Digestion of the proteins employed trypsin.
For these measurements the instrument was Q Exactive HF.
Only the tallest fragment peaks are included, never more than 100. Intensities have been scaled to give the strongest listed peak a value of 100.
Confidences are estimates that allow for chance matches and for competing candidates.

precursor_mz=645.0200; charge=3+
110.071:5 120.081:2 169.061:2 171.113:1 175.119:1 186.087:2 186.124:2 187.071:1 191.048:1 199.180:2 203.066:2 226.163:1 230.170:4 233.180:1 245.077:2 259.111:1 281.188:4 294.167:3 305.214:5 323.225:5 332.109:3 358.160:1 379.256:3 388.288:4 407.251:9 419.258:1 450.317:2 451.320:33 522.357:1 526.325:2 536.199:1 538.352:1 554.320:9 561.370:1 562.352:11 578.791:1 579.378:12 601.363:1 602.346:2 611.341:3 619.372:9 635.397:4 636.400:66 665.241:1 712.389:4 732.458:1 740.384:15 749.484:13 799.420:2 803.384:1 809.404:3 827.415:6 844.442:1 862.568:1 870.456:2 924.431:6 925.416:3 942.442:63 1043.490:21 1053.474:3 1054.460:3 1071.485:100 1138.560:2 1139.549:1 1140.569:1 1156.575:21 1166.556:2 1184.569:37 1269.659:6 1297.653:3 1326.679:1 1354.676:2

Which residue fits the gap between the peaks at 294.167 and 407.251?
The distance between the peaks is 113.084, which fits the residue mass of leucine or isoleucine (L/I), 113.084.

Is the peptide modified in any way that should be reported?
Yes - a TMTpro tag on K14.

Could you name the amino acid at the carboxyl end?
That is lysine (K).

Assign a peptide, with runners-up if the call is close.
RHIFGESDELIGQK(tmtpro)
Match probability: 0.99

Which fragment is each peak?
[(110.071, "imm. H"), (120.081, "imm. F"), (169.061, "GE-H2O internal"), (171.113, "IG internal"), (186.087, "GQ internal"), (187.071, "GE internal"), (203.066, "SD internal"), (226.163, "y1++"), (245.077, "DE internal"), (294.167, "b2+"), (305.214, "whole tag"), (332.109, "ESD internal"), (358.160, "DEL internal"), (379.256, "a3+"), (407.251, "b3+"), (451.320, "y1+"), (526.325, "a4+"), (554.320, "b4+"), (561.370, "y2-H2O+"), (562.352, "y2-NH3+"), (579.378, "y2+"), (611.341, "b5+"), (619.372, "y3-NH3+"), (636.400, "y3+"), (712.389, "a6+"), (732.458, "y4-NH3+"), (740.384, "b6+"), (749.484, "y4+"), (799.420, "a7+"), (809.404, "b7-H2O+"), (827.415, "b7+"), (862.568, "y5+"), (924.431, "b8-H2O+"), (925.416, "b8-NH3+"), (942.442, "b8+"), (1043.490, "a9+"), (1053.474, "b9-H2O+"), (1054.460, "b9-NH3+"), (1071.485, "b9+"), (1156.575, "a10+"), (1166.556, "b10-H2O+"), (1184.569, "b10+"), (1269.659, "a11+"), (1297.653, "b11+"), (1326.679, "a12+"), (1354.676, "b12+")]

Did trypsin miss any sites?
1, C-terminal to R1.

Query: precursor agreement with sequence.
Theoretical m/z 645.0203; mass error -0.4 ppm.

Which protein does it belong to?
Triosephosphate isomerase (Tpi1, P48500), residues 100 to 113 (not unique: other genes encoding it, 2).

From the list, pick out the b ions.
b2, b3, b4, b5, b6, b7, b8, b9, b10, b11 and b12.